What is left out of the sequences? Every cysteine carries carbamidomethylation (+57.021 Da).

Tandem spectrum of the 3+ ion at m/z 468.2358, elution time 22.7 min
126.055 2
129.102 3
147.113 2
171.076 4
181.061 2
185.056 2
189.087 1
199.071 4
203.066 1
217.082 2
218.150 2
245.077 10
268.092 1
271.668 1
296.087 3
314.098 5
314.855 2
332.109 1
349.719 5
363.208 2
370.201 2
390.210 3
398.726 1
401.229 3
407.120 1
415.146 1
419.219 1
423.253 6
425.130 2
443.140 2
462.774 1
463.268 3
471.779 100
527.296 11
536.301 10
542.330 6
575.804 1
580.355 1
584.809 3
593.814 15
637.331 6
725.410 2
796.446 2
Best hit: ESDEPFRPVQAK
Match confidence: firm, 99%
PTMs: none
Formula: C61H95N17O21
Calculated monoisotopic mass: 1401.6888 Da
Matched intensity: 86%
Bonds covered: 9 of 11
Order not fixed by the main ion series: P8-Q10
Peak identities: 129.10 = y1-H2O, 147.11 = y1, 185.06 = int. SD-H2O, 189.09 = a2, 199.07 = b2-H2O, 203.07 = int. SD, 217.08 = b2, 218.15 = y2, 245.08 = int. DE, 271.67 = y5^2+, 314.10 = b3-H2O, 332.11 = b3, 349.72 = y6^2+, 401.23 = int. PFR, 423.25 = y7^2+, 443.14 = b4-H2O, 463.27 = y8-NH3^2+, 471.78 = y8^2+, 527.30 = y9-H2O^2+, 536.30 = y9^2+, 542.33 = y5, 584.81 = y10-H2O^2+, 593.81 = y10^2+, 637.33 = y11^2+, 725.41 = int. PFRPVQ

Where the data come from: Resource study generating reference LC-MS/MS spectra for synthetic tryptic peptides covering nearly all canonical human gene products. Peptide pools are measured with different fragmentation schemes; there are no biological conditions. Recorded for this sample: run type: standard. The fragments were produced by HCD. Origin: chemical peptide synthesis.